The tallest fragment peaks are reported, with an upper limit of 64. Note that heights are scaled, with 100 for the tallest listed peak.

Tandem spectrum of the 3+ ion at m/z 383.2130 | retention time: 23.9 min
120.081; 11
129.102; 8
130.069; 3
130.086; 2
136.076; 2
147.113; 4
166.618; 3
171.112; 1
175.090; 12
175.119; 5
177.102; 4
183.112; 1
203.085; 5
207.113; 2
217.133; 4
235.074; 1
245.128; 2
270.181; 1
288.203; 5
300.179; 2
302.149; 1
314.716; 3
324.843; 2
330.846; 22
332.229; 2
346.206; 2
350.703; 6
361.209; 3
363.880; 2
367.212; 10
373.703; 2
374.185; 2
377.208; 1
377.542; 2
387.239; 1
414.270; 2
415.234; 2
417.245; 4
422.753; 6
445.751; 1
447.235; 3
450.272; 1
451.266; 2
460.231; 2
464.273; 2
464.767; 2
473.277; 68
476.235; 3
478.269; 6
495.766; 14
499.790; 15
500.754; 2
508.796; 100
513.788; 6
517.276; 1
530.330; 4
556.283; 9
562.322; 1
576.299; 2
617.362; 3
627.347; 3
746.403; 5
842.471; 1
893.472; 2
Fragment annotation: y1 +R = 175.119, y2 +L = 288.203, y5++ +RAL = 314.716, y7++ +SE = 422.753, y8++ +T = 473.277, y9++ +A = 508.796, b2 +MA = 203.085, y8-H2O++ = 464.273, y8-NH3++ = 464.767, y9-H2O++ = 499.790, a2 = 175.090, p-H2O+++ = 377.208, p-NH3+++ = 377.542
Rank 1: MATSERALLR (99%)
Elemental formula: C47H86N16O15S | Error: -0.7 ppm | Share of listed intensity explained: 55% | Precursor neutral mass: 1146.617 Da | Stretches of unproven order: S4-E5, R6-L8

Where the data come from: Fragmented using HCD. No biological sample was used; the peptides were synthesised.